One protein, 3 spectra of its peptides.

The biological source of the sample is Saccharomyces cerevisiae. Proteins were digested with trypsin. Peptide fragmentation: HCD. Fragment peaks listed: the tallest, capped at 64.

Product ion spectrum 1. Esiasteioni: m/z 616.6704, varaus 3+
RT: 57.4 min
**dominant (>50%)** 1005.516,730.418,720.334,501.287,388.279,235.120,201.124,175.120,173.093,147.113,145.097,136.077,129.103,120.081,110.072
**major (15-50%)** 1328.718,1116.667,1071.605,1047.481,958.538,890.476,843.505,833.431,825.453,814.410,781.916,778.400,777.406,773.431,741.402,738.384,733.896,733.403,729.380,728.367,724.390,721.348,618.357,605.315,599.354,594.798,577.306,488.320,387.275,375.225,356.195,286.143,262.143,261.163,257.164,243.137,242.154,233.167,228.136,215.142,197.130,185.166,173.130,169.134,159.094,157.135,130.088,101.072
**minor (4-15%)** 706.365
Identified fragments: 147.113 y(1)+, 262.143 y(2)+, 375.225 y(3)+, 488.320 y(4)+, 730.418 y(6)+, 843.505 y(7)+, 958.538 y(8)+, 1071.605 y(9)+, 1328.718 y(12)+, 733.403 y(13)++, 781.916 y(14)++, 173.093 b(2)+, 577.306 b(6)+, 706.365 b(7)+, 777.406 b(8)+, 890.476 b(9)+, 1005.516 b(10)+, 129.103 y(1)-H2O+, 130.088 y(1)-NH3+, 599.354 y(5)-NH3+, 724.390 y(13)-H2O++, 145.097 a(2)+, 356.195 internal INQ, 101.072 immonium Q, 110.072 immonium H
Assignment: TAIPHGEALDINQLLDK (confidence 0.99)

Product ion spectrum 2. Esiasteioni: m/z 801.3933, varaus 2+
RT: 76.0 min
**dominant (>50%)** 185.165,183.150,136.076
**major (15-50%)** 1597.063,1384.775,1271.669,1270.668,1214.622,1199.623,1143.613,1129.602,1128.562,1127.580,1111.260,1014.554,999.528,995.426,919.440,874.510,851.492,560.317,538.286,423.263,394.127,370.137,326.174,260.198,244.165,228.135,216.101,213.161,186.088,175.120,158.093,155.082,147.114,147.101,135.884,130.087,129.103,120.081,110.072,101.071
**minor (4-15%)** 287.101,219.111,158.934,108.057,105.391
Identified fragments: 147.114 y(1)+, 260.198 y(2)+, 423.263 y(3)+, 538.286 y(4)+, 851.492 y(7)+, 1014.554 y(8)+, 1143.613 y(9)+, 1214.622 y(10)+, 287.101 b(3)+, 129.103 y(1)-H2O+, 130.087 y(1)-NH3+, 370.137 b(4)-H2O+, 136.076 immonium Y
Assignment: DGNTAEYSLLDYIK (confidence 0.99)

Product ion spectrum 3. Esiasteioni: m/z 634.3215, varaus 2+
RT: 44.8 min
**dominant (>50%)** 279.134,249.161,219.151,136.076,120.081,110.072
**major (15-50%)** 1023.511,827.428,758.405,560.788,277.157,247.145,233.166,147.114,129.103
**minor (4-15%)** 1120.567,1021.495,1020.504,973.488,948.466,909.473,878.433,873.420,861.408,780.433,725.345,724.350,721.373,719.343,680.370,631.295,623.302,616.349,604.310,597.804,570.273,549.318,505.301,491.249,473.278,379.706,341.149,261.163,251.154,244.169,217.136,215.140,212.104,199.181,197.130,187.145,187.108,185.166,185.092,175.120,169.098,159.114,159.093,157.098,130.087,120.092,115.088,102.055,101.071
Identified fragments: 147.114 y(1)+, 505.301 y(5)+, 780.433 y(7)+, 909.473 y(8)+, 1023.511 y(9)+, 1120.567 y(10)+, 560.788 y(10)++, 129.103 y(1)-H2O+, 130.087 y(1)-NH3+, 217.136 a(2)+, 101.071 immonium Q, 102.055 immonium E, 120.081 immonium F
Assignment: FPNEFQSLSAK (confidence 0.99)

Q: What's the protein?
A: DNA polymerase gamma (MIP1, P15801).

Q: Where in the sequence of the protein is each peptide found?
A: FPNEFQSLSAK (619-629), TAIPHGEALDINQLLDK (961-977), DGNTAEYSLLDYIK (1051-1064).

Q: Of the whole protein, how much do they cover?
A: 3% of the protein: 42 of 1254 residues.